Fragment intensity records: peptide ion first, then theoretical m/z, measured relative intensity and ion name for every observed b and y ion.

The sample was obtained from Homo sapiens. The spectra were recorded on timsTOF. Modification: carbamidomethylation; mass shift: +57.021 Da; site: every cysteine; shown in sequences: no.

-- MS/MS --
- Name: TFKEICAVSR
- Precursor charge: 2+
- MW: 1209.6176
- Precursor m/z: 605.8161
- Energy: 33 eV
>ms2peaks
[506.261] 100 [b4]
[592.287] 49 [y5]
[619.345] 58 [b5]
[705.371] 47 [y6]
[834.414] 31 [y7]
[962.509] 54 [y8]
[1109.577] 32 [y9]

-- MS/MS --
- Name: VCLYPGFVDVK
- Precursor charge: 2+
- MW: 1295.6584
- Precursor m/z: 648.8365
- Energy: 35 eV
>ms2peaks
[260.106] 22 [b2]
[361.208] 20 [y3]
[373.190] 23 [b3]
[460.277] 20 [y4]
[536.254] 25 [b4]
[607.345] 17 [y5]
[633.307] 24 [b5]
[664.366] 25 [y6]
[761.419] 100 [y7]
[924.483] 30 [y8]
[1037.567] 24 [y9]

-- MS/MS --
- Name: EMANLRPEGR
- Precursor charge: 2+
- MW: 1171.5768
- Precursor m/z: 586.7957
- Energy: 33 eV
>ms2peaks
[232.140] 59 [y2]
[332.127] 86 [b3]
[446.170] 48 [b4]
[458.236] 97 [y4]
[614.337] 92 [y5]
[715.356] 90 [b6]
[727.421] 62 [y6]
[841.464] 75 [y7]
[912.501] 54 [y8]
[941.451] 100 [b8]
[998.472] 61 [b9]

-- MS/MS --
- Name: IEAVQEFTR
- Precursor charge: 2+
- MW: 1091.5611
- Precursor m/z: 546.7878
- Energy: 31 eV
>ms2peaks
[243.134] 31 [b2]
[314.171] 57 [b3]
[423.235] 48 [y3]
[541.298] 100 [b5]
[552.278] 73 [y4]
[670.341] 24 [b6]
[680.336] 81 [y5]
[779.405] 31 [y6]
[850.442] 91 [y7]
[918.457] 41 [b8]
[979.484] 92 [y8]

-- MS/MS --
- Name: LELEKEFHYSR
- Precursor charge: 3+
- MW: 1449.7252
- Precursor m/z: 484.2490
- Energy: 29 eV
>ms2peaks
[243.134] 58 [b2]
[281.640] 100 [y4++]
[425.214] 88 [y3]
[483.743] 86 [y7++]
[548.265] 59 [y8++]
[562.273] 77 [y4]
[604.807] 45 [y9++]
[613.356] 74 [b5]
[669.328] 70 [y10++]
[709.342] 69 [y5]
[838.384] 32 [y6]
[966.479] 6 [y7]
[1095.522] 24 [y8]

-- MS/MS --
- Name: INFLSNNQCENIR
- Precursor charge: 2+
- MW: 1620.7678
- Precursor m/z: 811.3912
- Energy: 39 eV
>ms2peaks
[228.134] 34 [b2]
[375.203] 100 [b3]
[402.246] 96 [y3]
[488.287] 30 [b4]
[575.319] 36 [b5]
[689.362] 28 [b6]
[691.319] 40 [y5]
[803.405] 31 [b7]
[819.378] 27 [y6]
[931.463] 46 [b8]
[933.421] 20 [y7]
[1047.464] 44 [y8]
[1134.496] 26 [y9]
[1247.580] 69 [y10]

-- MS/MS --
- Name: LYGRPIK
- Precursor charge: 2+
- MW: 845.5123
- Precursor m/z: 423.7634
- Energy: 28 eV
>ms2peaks
[260.197] 67 [y2]
[357.250] 55 [y3]
[490.277] 36 [b4]
[513.351] 52 [y4]
[570.372] 99 [y5]
[587.330] 68 [b5]
[700.414] 25 [b6]
[733.436] 100 [y6]

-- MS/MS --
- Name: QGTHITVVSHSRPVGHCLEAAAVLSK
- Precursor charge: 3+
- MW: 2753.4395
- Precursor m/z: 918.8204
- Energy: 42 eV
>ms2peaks
[347.229] 80 [y3]
[446.297] 44 [y4]
[517.334] 43 [y5]
[537.278] 59 [b5]
[588.372] 35 [y6]
[737.394] 29 [b7]
[788.451] 25 [y8]
[923.495] 90 [b9]
[959.999] 100 [y18++]
[1204.616] 92 [b23++]

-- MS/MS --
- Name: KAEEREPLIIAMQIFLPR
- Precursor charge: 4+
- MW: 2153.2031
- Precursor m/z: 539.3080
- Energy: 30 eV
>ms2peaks
[272.172] 74 [y2]
[532.324] 54 [y4]
[590.340] 100 [b10++]
[625.859] 72 [b11++]
[645.408] 34 [y5]
[755.408] 54 [b13++]
[773.467] 36 [y6]
[953.505] 47 [b8]
[1066.589] 43 [b9]